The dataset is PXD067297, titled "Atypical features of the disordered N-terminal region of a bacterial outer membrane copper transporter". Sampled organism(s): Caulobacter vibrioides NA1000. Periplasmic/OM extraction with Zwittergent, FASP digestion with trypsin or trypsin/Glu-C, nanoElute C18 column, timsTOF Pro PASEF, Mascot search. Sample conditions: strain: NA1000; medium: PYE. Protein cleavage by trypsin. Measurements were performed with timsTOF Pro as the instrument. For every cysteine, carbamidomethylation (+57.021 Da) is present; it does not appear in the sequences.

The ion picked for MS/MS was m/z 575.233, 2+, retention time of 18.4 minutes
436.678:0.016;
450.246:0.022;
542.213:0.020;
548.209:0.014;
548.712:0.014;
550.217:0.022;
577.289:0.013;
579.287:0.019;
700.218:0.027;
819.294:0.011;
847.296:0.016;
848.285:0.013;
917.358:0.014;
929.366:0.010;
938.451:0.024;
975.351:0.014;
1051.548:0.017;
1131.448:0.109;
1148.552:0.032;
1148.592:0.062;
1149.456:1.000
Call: AMGSAEEFQR plus an aluminium ion in place of three protons (+23.958 Da), site not determined (0.40) / another sequence or form (0.60)
Fragment matches:
436.678	y_7-H2O²⁺
450.246	y_3
579.287	y_4
700.218	b_7
819.294	a_8
847.296	b_8
929.366	y_8-H2O
975.351	b_9
1149.456	precursor